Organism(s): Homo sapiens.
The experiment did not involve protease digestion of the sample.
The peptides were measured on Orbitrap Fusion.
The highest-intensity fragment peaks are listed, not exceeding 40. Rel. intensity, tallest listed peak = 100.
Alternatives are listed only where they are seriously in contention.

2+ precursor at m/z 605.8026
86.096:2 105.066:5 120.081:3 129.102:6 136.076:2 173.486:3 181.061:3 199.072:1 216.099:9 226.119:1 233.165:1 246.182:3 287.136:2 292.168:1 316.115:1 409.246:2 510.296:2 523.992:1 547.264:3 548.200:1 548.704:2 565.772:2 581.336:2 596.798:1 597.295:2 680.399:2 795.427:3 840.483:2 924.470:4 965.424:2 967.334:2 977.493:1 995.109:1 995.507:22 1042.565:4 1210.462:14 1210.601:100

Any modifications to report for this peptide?
No reportable modification.

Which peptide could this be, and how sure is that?
SQAEDVATYKV (confidence 99%)

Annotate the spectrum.
136.076	imm(Y)
199.072	b(2)-NH3
216.099	b(2)
246.182	y(2)
287.136	b(3)
316.115	int. AED
409.246	y(3)
510.296	y(4)
547.264	b(10) 2+
581.336	y(5)
596.798	parent-H2O 2+
597.295	parent-NH3 2+
680.399	y(6)
795.427	y(7)
924.470	y(8)
965.424	b(9)
977.493	y(9)-H2O
995.507	y(9)
1210.601	parent

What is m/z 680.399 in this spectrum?
The signal at m/z 680.399 is annotated y(6): the last 6 residues (VATYKV), charge 1+.

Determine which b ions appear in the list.
b2, b3, b9 and b10.

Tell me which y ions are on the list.
y2, y3, y4, y5, y6, y7, y8 and y9.

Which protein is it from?
Histone acetyltransferase KAT2A (KAT2A, Q92830), residues 280 to 290.